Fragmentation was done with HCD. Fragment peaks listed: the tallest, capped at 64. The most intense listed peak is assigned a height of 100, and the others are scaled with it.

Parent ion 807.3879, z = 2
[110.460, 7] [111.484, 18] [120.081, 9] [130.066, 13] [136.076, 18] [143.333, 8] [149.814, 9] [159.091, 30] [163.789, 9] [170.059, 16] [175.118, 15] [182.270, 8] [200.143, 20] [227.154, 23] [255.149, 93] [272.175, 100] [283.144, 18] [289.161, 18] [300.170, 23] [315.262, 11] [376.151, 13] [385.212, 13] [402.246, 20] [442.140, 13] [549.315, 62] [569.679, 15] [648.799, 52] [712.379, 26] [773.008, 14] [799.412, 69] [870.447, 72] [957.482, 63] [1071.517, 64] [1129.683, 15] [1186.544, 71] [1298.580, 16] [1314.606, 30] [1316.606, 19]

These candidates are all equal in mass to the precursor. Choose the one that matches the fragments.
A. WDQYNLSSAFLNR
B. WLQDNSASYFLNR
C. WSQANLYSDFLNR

B, WLQDNSASYFLNR. Matching the b and y ions to the spectrum gives 4 for A, 12 for B and 4 for C.

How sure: 99%
Fragment annotation: 120.08 imm. F, 136.08 imm. Y, 159.09 imm. W, 175.12 y1, 272.18 a2, 289.16 y2, 300.17 b2, 385.21 y3-NH3, 402.25 y3, 549.32 y4, 648.80 y11-H2O²⁺, 712.38 y5, 799.41 y6, 870.45 y7, 957.48 y8, 1071.52 y9, 1186.54 y10, 1314.61 y11